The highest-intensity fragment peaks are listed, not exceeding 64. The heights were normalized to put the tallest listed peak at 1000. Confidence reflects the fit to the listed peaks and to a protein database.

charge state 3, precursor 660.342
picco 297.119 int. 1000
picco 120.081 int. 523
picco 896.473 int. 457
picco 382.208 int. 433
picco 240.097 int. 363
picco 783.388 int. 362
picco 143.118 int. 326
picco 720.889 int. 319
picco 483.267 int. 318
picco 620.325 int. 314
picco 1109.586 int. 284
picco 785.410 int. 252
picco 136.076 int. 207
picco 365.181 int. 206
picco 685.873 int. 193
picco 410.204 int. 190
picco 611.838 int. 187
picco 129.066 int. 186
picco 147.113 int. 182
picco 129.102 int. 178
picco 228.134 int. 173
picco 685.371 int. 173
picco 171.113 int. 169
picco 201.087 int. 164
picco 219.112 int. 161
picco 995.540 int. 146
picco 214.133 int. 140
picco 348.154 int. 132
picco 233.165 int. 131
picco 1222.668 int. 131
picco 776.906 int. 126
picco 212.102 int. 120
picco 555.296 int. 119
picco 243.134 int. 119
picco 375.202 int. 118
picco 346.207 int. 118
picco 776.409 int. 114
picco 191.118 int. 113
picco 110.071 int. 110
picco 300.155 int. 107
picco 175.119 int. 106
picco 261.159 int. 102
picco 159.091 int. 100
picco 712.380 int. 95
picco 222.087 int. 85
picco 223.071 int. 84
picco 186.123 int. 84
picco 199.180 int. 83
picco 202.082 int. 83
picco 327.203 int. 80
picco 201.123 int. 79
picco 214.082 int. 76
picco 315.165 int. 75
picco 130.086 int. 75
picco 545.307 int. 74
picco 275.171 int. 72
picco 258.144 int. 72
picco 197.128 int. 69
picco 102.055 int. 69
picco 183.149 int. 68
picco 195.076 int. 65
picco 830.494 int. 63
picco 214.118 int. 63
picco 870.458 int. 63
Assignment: (-17.03)-QQGLEAFLNVLYHHAQK, 50%; (-17.03)-QQGLEAFLNVIYHHAQK, 50%
Leucine and isoleucine cannot be told apart here.
Measured neutral mass: 1978.004 Da
Peaks accounted for under the best match:
picco 297.119 int. 1000 "b3"
picco 120.081 int. 523 "immonium F"
picco 896.473 int. 457 "y7"
picco 382.208 int. 433 "a4"
picco 240.097 int. 363 "b2"
picco 783.388 int. 362 "y6"
picco 143.118 int. 326 "internal GL-CO"
picco 720.889 int. 319 "y12^2"
picco 483.267 int. 318 "y4"
picco 620.325 int. 314 "y5"
picco 1109.586 int. 284 "y9"
picco 785.410 int. 252 "y13^2"
picco 136.076 int. 207 "immonium Y"
picco 365.181 int. 206 "?"
picco 685.873 int. 193 "y11^2 13C"
picco 410.204 int. 190 "b4"
picco 611.838 int. 187 "y10^2"
picco 129.066 int. 186 "?"
picco 147.113 int. 182 "y1"
picco 129.102 int. 178 "y1-H2O"
picco 228.134 int. 173 "internal LN"
picco 685.371 int. 173 "y11^2"
picco 171.113 int. 169 "internal GL"
picco 201.087 int. 164 "internal EA"
picco 219.112 int. 161 "internal AF"
picco 995.540 int. 146 "y8"
picco 214.133 int. 140 "?"
picco 348.154 int. 132 "internal EAF"
picco 233.165 int. 131 "internal FL-CO"
picco 1222.668 int. 131 "y10"
picco 776.906 int. 126 "y13-H2O^2 13C"
picco 212.102 int. 120 "a2"
picco 555.296 int. 119 "y9^2"
picco 243.134 int. 119 "internal LE"
picco 375.202 int. 118 "internal FLN"
picco 346.207 int. 118 "y3"
picco 776.409 int. 114 "y13-H2O^2"
picco 191.118 int. 113 "internal AF-CO"
picco 110.071 int. 110 "immonium H"
picco 300.155 int. 107 "internal GLE"
picco 175.119 int. 106 "?"
picco 261.159 int. 102 "internal FL"
picco 159.091 int. 100 "?"
picco 712.380 int. 95 "y12-NH3^2"
picco 222.087 int. 85 "b2-H2O"
picco 223.071 int. 84 "b2-NH3"
picco 186.123 int. 84 "internal NV-CO"
picco 199.180 int. 83 "?"
picco 202.082 int. 83 "?"
picco 327.203 int. 80 "internal LNV"
picco 201.123 int. 79 "?"
picco 214.082 int. 76 "?"
picco 315.165 int. 75 "?"
picco 130.086 int. 75 "y1-NH3"
picco 545.307 int. 74 "?"
picco 275.171 int. 72 "y2"
picco 258.144 int. 72 "y2-NH3"
picco 197.128 int. 69 "?"
picco 102.055 int. 69 "immonium E"
picco 183.149 int. 68 "?"
picco 195.076 int. 65 "?"
picco 830.494 int. 63 "?"
picco 214.118 int. 63 "internal NV"
picco 870.458 int. 63 "y15^2"

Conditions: Sample details: organism: microbial mat metagenome (Epsilon- and Gammaproteobacteria); material: filamentous microbial biofilm; setting: shallow-water marine gas vent, about 3 m depth; extract: total protein, Laemmli buffer and urea, in-gel trypsin digest; method: label-free nanoLC-MS/MS, C18, Q Exactive HF, data-dependent acquisition. Digestion was done with trypsin.